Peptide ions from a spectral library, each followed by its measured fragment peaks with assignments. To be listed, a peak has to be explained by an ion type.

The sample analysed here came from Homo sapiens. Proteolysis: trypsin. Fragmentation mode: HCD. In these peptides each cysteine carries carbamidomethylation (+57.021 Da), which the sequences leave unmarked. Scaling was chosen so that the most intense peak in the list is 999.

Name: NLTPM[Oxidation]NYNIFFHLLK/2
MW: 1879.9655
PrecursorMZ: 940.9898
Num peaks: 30
147.1127 132 y1+
200.1396 310 a2+
211.1078 207 b2-NH3+
228.1338 671 b2+
245.0958 193 internal-PM[Oxidation]
251.1501 69 internal-HL
260.1961 140 y2+
311.1718 56 b3-H2O+
312.1546 123 b3-NH3+
329.1809 345 b3+
359.1369 119 internal-PM[Oxidation]N
373.2801 179 y3+
510.3363 230 y4+
636.2421 42 internal-PM[Oxidation]NYN
657.4053 151 y5+
744.9035 367 y12-CH4SO++
749.3237 55 internal-PM[Oxidation]NYNI
768.3856 57 y12-NH3++
768.8903 67 y12-NH3++ isotope
776.9026 999 y12++
804.4702 347 y6+
827.4211 173 y13++
827.9274 213 y13++ isotope
1031.6064 189 y8+
1194.6588 143 y9+
1308.7079 234 y10+
1488.7988 386 y12-CH4SO+
1489.7998 443 y12-CH4SO+ isotope
1552.7974 433 y12+
1553.7983 472 y12+ isotope
Confidence: high, 99%

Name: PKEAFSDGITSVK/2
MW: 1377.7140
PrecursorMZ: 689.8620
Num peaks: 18
120.0811 52 Imm-F
129.1021 900 y1-H2O+
147.1126 243 y1+
226.1542 686 b2+
286.1406 100 internal-DGI
333.2115 122 y3+
355.1952 347 b3+
434.2569 125 y4+
547.3483 64 y5+
604.3666 301 y6+
632.8245 77 y12-NH3++
641.3387 536 y12++
681.3554 93 prec-NH3++
806.4172 487 y8+
953.4984 353 y9+
1024.5360 606 y10+
1135.5712 143 y11-H2O+
1153.5725 999 y11+
Confidence: high, 99%

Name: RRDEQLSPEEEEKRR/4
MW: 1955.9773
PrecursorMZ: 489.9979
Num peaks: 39
112.0867 114 Imm-R-NH3
157.1077 136 b2++
175.1181 688 y1+
214.6207 999 b3++
221.6468 105 y3-NH3++
227.1010 116 internal-PE
230.1598 797 y3++
279.1424 286 b4++
294.6812 451 y4++
343.1691 204 b5++
350.1966 112 y5-H2O++
356.1431 118 internal-PEE
359.2004 404 y5++
399.7110 63 b6++
414.7170 61 y6-H2O++
415.2130 63 y6-NH3++
423.7227 442 y6++
434.2209 139 b7-H2O++
443.2306 315 b7++
485.4937 240 prec-H2O++++
485.7435 458 prec-NH3++++
485.9948 873 prec-NH3++++ isotope
529.2343 195 internal-RDEQ
536.7693 603 y8++
540.2498 124 b4-NH3+
556.2755 476 b9++
580.2846 318 y9++
600.9618 133 y14+++
620.7951 279 b10++
668.3061 229 b5-NH3+
685.3146 257 b11++
685.8176 257 b11++ isotope
700.8589 64 y11++
701.3641 106 y11++ isotope
749.8354 165 b12++
750.3405 231 b12++ isotope
765.3770 144 y12++
765.8785 197 y12++ isotope
781.3846 59 b6-NH3+
Confidence: high, 99%

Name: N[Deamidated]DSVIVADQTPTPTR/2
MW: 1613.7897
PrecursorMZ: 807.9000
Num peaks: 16
175.1179 101 y1+
213.1586 62 internal-VI
231.0605 160 b2+
300.0818 999 b3-H2O+
318.0900 123 b3+
373.2184 76 y3+
399.1470 576 b4-H2O+
417.1608 116 b4+
530.2495 97 b5+
571.3208 522 y5+
672.3646 412 y6+
800.4244 280 y7+
915.4481 313 y8+
986.4861 688 y9+
1085.5536 731 y10+
1198.6323 309 y11+
Confidence: high, 99%